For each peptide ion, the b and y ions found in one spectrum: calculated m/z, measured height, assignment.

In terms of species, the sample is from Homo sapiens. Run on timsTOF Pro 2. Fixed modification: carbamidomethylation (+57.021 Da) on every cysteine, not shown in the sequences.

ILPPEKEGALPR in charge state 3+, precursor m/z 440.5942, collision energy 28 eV
[272.172,47] "y2" | [450.251,35] "y8²⁺" | [456.293,19] "y4" | [498.777,38] "y9²⁺" | [513.314,22] "y5" | [547.304,100] "y10²⁺" | [642.357,34] "y6" | [770.452,21] "y7"
[899.495,29] "y8" | [996.547,29] "y9"

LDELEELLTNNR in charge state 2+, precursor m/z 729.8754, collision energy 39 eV
[229.118,16] "b2" | [289.162,20] "y2" | [358.161,74] "b3" | [403.205,29] "y3" | [471.245,30] "b4" | [504.252,86] "y4" | [600.288,23] "b5" | [617.337,100] "y5"
[729.330,33] "b6" | [730.421,49] "y6" | [842.414,46] "b7" | [859.463,59] "y7" | [955.498,29] "b8" | [988.506,71] "y8" | [1056.546,10] "b9" | [1101.590,31] "y9"
[1230.632,14] "y10" | [1345.659,9] "y11"

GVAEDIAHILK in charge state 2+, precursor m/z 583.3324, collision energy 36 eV
[373.281,61] "y3" | [472.204,50] "b5" | [510.340,43] "y4" | [581.377,63] "y5" | [694.461,59] "y6" | [793.384,71] "b8" | [809.488,100] "y7" | [906.468,38] "b9"
[938.531,74] "y8" | [1009.568,46] "y9" | [1019.552,36] "b10"

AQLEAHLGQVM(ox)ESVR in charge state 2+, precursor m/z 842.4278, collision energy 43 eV
[313.187,54] "b3" | [442.230,76] "b4" | [490.262,83] "y4" | [513.267,27] "b5" | [637.297,100] "y5" | [650.326,43] "b6" | [763.410,67] "b7" | [820.431,84] "b8"
[921.446,64] "y8" | [948.490,32] "b9" | [1034.530,60] "y9" | [1047.558,57] "b10" | [1171.589,43] "y10" | [1194.594,25] "b11" | [1242.626,64] "y11" | [1509.737,61] "b14"

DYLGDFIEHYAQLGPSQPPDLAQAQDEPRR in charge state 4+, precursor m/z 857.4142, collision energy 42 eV
[279.098,95] "b2" | [392.182,54] "b3" | [428.273,37] "y3" | [449.203,67] "b4" | [557.315,48] "y4" | [564.230,6] "b5" | [592.313,56] "y10²⁺" | [698.352,100] "y12²⁺"
[711.298,50] "b6" | [746.879,77] "y13²⁺" | [783.367,77] "b13²⁺" | [810.908,85] "y14²⁺" | [854.424,33] "y15²⁺" | [871.438,26] "y7" | [902.950,42] "y16²⁺" | [903.920,54] "b16²⁺"
[931.461,58] "y17²⁺" | [988.003,22] "y18²⁺" | [1052.032,80] "y19²⁺" | [1070.534,54] "y9" | [1087.551,60] "y20²⁺" | [1090.484,14] "b9" | [1169.083,49] "y21²⁺" | [1183.618,29] "y10"
[1237.612,53] "y22²⁺" | [1253.547,29] "b10" | [1324.584,6] "b11" | [1395.698,20] "y12" | [1489.723,24] "y26²⁺" | [1565.727,7] "b13"

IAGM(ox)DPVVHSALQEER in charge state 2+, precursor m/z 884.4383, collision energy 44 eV
[304.162,99] "y2" | [389.185,100] "b4" | [433.204,65] "y3" | [504.212,9] "b5" | [561.263,51] "y4" | [601.265,58] "b6" | [700.333,65] "b7" | [745.384,21] "y6"
[799.402,63] "b8" | [832.416,64] "y7" | [936.461,75] "b9" | [969.475,78] "y8" | [1023.493,61] "b10" | [1068.543,76] "y9" | [1264.664,32] "y11"

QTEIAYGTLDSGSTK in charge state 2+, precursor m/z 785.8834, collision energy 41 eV
[359.156,76] "b3" | [472.240,68] "b4" | [479.246,49] "y5" | [543.277,59] "b5" | [594.273,76] "y6" | [706.341,71] "b6" | [707.357,30] "y7" | [808.405,53] "y8"
[864.410,31] "b8" | [865.426,96] "y9" | [1028.490,100] "y10" | [1099.527,51] "y11" | [1212.611,60] "y12" | [1236.574,42] "b12" | [1341.653,65] "y13" | [1442.701,36] "y14"

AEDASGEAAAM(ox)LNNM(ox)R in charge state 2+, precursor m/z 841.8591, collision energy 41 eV
[316.114,62] "b3" | [322.154,68] "y2" | [387.151,21] "b4" | [436.197,67] "y3" | [474.183,45] "b5" | [531.205,34] "b6" | [550.240,100] "y4" | [660.247,78] "b7"
[663.324,55] "y5" | [731.284,62] "b8" | [802.321,45] "b9" | [810.360,45] "y6" | [873.358,50] "b10" | [881.397,70] "y7" | [952.434,42] "y8" | [1020.394,27] "b11"
[1023.471,79] "y9" | [1152.514,19] "y10" | [1209.535,34] "y11" | [1247.521,9] "b13" | [1296.567,63] "y12" | [1361.564,41] "b14" | [1367.604,41] "y13" | [1482.631,26] "y14"

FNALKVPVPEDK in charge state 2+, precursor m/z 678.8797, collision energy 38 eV
[262.119,32] "b2" | [262.140,55] "y2" | [333.156,54] "b3" | [391.182,33] "y3" | [446.240,100] "b4" | [488.235,38] "y4" | [574.335,28] "b5" | [587.304,35] "y5"
[673.403,27] "b6" | [684.356,72] "y6" | [770.456,20] "b7" | [783.425,56] "y7" | [869.524,37] "b8" | [911.520,11] "y8" | [1024.604,50] "y9" | [1095.620,33] "b10"
[1095.641,33] "y10" | [1209.684,20] "y11" | [1210.647,30] "b11"

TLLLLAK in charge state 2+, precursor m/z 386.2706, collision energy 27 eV
[218.150,40] "y2" | [328.223,29] "b3" | [331.234,46] "y3" | [444.318,82] "y4" | [557.402,100] "y5" | [670.486,65] "y6"

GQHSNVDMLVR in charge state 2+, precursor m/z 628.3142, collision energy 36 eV
[274.187,19] "y2" | [323.146,37] "b3" | [410.178,40] "b4" | [518.312,67] "y4" | [524.221,78] "b5" | [623.290,32] "b6" | [633.339,100] "y5" | [732.407,48] "y6"
[846.450,51] "y7" | [933.482,97] "y8" | [982.441,14] "b9" | [1070.541,44] "y9"